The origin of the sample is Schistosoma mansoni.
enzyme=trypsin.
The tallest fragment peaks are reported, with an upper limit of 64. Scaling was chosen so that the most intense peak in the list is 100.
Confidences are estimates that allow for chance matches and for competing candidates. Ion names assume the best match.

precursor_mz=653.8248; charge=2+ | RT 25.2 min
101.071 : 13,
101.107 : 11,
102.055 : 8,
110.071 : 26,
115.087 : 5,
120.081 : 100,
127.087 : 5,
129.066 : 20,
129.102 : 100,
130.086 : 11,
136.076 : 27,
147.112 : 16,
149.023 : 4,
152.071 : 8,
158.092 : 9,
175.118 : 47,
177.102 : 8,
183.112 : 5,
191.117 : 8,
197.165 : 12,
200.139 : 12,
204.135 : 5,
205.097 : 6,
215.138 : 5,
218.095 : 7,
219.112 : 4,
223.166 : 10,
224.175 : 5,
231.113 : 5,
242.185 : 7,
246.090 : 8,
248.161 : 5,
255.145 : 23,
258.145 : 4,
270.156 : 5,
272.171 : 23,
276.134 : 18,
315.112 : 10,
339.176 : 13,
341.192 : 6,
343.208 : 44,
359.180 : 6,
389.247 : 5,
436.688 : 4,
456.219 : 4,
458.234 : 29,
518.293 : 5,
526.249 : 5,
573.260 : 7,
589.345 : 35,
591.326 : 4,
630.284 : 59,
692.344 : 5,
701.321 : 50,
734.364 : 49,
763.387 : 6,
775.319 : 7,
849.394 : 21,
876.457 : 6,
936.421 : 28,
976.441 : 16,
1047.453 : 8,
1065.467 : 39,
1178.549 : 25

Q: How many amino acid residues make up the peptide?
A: Residues: 11.

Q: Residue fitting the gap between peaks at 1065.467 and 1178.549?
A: Taking the difference yields 113.082, in agreement with leucine or isoleucine (L/I), residue mass 113.084.

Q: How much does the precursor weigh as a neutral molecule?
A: M = (m/z − 1.00728) × 2 = 1305.635 Da.

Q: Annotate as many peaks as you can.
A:
a1 101.107
E immonium 102.055
y1-NH3 158.092
y1 175.118
b2-H2O 224.175
b2 242.185
y3 389.247
y4 518.293
y6 734.364
y7 849.394
y8 936.421
y9-H2O 1047.453
y9 1065.467
y10 1178.549

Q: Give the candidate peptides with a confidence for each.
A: KLESN[+0.9840]SEELTR
Reliability: 99%

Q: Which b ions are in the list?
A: b2.

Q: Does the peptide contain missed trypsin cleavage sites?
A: Cleavage did not occur after K1; the total is 1.